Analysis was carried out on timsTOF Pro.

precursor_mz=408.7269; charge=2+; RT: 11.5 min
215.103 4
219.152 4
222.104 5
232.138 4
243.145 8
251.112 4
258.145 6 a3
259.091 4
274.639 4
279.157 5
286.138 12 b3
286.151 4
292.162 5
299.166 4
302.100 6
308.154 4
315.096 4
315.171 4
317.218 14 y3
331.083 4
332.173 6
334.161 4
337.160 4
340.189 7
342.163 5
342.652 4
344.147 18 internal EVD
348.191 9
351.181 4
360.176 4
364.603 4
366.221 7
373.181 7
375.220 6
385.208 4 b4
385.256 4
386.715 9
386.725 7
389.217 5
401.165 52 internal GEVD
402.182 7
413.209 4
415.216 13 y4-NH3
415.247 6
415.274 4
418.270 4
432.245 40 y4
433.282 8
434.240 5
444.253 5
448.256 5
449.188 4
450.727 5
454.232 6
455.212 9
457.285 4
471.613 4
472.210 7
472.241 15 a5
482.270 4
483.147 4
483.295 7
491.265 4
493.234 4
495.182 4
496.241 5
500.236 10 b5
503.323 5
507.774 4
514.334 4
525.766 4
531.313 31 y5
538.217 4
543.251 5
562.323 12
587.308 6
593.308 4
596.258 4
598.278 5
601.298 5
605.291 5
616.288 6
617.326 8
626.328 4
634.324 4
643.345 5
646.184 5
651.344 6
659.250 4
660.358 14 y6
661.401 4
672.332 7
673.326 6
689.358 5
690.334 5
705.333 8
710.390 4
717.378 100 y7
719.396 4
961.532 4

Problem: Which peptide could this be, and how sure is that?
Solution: VGEVDVAK [0.99]

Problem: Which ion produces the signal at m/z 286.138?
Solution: m/z: 286.138 | Ion: b3 | Description: the first 3 residues (VGE), charge 1+